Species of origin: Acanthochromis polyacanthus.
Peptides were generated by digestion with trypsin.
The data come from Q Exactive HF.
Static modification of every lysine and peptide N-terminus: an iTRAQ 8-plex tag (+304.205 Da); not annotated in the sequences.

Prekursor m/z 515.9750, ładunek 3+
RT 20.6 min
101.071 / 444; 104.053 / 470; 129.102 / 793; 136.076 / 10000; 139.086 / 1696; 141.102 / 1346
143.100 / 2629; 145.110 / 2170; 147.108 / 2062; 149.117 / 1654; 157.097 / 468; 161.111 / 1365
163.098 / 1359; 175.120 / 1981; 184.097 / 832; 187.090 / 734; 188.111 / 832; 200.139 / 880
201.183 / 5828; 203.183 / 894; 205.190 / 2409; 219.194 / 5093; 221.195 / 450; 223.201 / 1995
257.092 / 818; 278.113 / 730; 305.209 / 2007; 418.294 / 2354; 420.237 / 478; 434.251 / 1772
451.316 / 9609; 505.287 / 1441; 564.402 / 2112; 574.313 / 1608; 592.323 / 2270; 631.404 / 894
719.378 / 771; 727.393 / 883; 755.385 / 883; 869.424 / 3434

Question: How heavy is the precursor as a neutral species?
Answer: 1544.903 Da, which is the difference m/z − 1.00728 multiplied by 3.

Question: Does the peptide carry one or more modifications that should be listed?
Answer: Negative.

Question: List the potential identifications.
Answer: EASYNLIK
Confidence in the match: near certain, 99%
Alternatives: nothing close

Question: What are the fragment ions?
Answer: 136.08 (Imm-Y), 278.11 (int. YN), 305.21 (intact tag), 434.25 (b1), 451.32 (y1), 505.29 (b2), 564.40 (y2), 574.31 (b3-H2O), 592.32 (b3), 727.39 (a4), 755.39 (b4), 869.42 (b5)

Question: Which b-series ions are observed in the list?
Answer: b1, b2, b3, b4 and b5.

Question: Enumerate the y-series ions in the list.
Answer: y1 and y2.

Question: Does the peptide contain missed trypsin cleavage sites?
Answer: Count: 0.

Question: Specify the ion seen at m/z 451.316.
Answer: m/z 451.316 is assigned as y1, that is, the last residue (K), charge 1+.